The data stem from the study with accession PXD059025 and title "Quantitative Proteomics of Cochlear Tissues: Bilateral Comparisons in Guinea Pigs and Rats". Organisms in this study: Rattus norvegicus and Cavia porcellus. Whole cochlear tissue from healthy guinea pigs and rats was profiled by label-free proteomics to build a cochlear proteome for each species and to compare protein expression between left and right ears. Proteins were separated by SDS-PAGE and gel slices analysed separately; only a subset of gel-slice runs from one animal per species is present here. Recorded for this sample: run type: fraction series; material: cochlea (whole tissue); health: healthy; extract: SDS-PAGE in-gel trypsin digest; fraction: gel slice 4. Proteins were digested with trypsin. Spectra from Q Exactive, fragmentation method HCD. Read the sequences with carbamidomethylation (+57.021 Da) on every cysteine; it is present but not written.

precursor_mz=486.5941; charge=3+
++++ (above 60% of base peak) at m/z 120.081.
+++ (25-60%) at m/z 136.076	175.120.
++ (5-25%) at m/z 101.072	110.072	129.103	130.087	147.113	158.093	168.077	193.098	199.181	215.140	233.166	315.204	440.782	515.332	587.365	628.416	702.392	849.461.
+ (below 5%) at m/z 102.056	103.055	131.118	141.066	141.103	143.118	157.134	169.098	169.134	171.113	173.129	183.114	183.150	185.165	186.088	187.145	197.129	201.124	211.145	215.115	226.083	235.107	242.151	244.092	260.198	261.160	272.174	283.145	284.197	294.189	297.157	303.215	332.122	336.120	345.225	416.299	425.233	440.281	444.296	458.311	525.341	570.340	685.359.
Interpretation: FLQGYFDGNLKR, 0.99
Modifications: none
Chemical formula: C68H100N18O18
Calculated monoisotopic mass: 1456.7463 Da
Bond coverage: 7 of 11
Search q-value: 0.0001
Measured neutral mass: 1456.760 Da
Labelled peaks:
- y1, 175.120
- y2, 303.215
- y3, 416.299
- y5, 587.365
- y5(2+), 294.189
- y6, 702.392
- y7, 849.461
- y7(2+), 425.233
- b2, 261.160
- y1-NH3, 158.093
- y5-NH3, 570.340
- y6-NH3, 685.359
- a2, 233.166
- int. QG, 186.088
- int. LQ, 242.151
- immonium Q, 101.072
- immonium F, 120.081
- immonium Y, 136.076